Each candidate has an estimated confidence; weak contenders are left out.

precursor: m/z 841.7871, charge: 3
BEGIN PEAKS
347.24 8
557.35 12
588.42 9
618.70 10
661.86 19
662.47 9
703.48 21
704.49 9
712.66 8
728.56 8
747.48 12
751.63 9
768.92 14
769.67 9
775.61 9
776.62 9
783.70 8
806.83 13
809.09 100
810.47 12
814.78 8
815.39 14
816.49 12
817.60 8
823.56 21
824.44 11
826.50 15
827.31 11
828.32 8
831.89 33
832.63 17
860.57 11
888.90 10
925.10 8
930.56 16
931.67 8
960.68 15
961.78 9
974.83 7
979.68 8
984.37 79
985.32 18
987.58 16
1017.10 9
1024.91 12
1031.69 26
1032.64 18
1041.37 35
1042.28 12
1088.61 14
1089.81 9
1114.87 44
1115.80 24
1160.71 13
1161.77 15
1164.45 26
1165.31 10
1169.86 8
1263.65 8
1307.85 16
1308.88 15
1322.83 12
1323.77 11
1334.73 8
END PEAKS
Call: VPVFNPAFDITPHDLISGIITEK
Certainty: 99%
PTMs: none
Elemental formula: C118H183N27O34
Precursor mass error: -1.0 ppm
Protein's organism: Bacillus subtilis
Termini: one end was not made by the enzyme
Order not shown by the fragments: P6-F8, P12-H13, D14-L15, S17-K23
Assigned peaks: b5 at 557.35, y12^2 at 661.86, y13^2 at 712.66, y7 at 747.48, y14^2 at 768.92, y22^3 at 809.09, b15-H2O^2 at 823.56, y15^2 at 826.50, b15^2 at 832.63, y8 at 860.57, b16^2 at 888.90, y18^2 at 984.37, b9 at 987.58, y19^2 at 1041.37, y10 at 1088.61, y10 13C at 1089.81, y20^2 at 1114.87, y21^2 at 1164.45, y12 at 1322.83, y12 13C at 1323.77

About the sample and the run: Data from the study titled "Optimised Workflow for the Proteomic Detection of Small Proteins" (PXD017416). The sample derives from Bacillus subtilis subsp. subtilis str. 168. Sample conditions: strain: 168 trp+; material: cells (intracellular proteins); extract: Lys-C digest; method: LTQ Orbitrap Elite, CID. Fragmentation mode: CID. Low-resolution MS/MS; allow 0.5 m/z on fragment masses.